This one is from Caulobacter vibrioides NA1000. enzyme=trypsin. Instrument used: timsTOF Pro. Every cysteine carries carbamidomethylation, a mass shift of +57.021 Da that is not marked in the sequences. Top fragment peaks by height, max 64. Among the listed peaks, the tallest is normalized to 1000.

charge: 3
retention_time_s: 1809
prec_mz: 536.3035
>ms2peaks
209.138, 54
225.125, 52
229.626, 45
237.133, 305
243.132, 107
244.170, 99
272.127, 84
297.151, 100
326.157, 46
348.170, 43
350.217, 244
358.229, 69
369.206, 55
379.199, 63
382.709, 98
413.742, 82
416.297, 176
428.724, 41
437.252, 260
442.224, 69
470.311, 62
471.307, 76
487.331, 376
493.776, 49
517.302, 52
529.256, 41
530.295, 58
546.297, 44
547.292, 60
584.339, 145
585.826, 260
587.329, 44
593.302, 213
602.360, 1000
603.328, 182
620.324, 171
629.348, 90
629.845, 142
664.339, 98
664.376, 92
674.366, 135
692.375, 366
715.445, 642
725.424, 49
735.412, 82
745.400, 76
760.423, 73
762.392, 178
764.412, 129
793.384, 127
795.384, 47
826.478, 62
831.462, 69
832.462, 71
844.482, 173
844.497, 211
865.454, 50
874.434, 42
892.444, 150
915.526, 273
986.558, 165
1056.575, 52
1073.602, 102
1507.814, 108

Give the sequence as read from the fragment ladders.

Since the precursor at m/z 536.3035 has charge 3+, its neutral mass is 1605.889 Da.

Start at 19.018 (water plus a proton) and follow the y series from the C-terminus:
y? 416.297: +397.279 = an unassigned stretch
y? 487.331: +71.034 = A
y? 602.360: +115.029 = D
y? 715.445: +113.085 = L/I
y? 844.482: +129.037 = E
y? 915.526: +71.044 = A
y? 986.558: +71.032 = A
y? 1073.602: +87.044 = S
y? 1507.814: +434.212 = an unassigned stretch
From the end of the y ladder to the whole peptide (MH+): 99.08 = V

From a start of one proton (1.007), the b ions read from the N-terminal end:
b2 237.133: +236.126 = a gap consistent with H + V
b3 350.217: +113.084 = L/I
b4 437.252: +87.035 = S
b? 692.375: +255.123 = an unassigned stretch
b? 892.444: +200.069 = a gap consistent with A + E

Joining the ladders at b 237.133 and y 1507.814: 137.04 = H
Joining the ladders at b 437.252 and y 1073.602: 97.05 = P

These steps get as far as VHLSPSAAELDA(397.279 Da), leaving the gaps open. L is written for L/I.

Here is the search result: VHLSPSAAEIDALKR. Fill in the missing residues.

397.279 Da is LKR, whose residues add up to 397.280.
Whole peptide: calculated 1605.884 Da, measured 1605.889.

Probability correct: 99%
What each peak is:
m/z 209.138: a2
m/z 225.125: int(EI-H2O)
m/z 237.133: b2
m/z 243.132: int(EI)
m/z 244.170: y4²⁺
m/z 350.217: b3
m/z 358.229: y6²⁺
m/z 413.742: y7-H2O²⁺
m/z 416.297: y3
m/z 437.252: b4
m/z 470.311: y4-NH3
m/z 487.331: y4
m/z 493.776: y9²⁺
m/z 530.295: prec-H2O³⁺
m/z 585.826: y11²⁺
m/z 602.360: y5
m/z 603.328: b6-H2O
m/z 629.348: y12²⁺
m/z 664.376: a7
m/z 674.366: b7-H2O
m/z 692.375: b7
m/z 715.445: y6
m/z 745.400: b8-H2O
m/z 826.478: y7-H2O
m/z 844.482: y7
m/z 874.434: b9-H2O
m/z 892.444: b9
m/z 915.526: y8
m/z 986.558: y9
m/z 1056.575: y10-NH3
m/z 1073.602: y10
m/z 1507.814: y14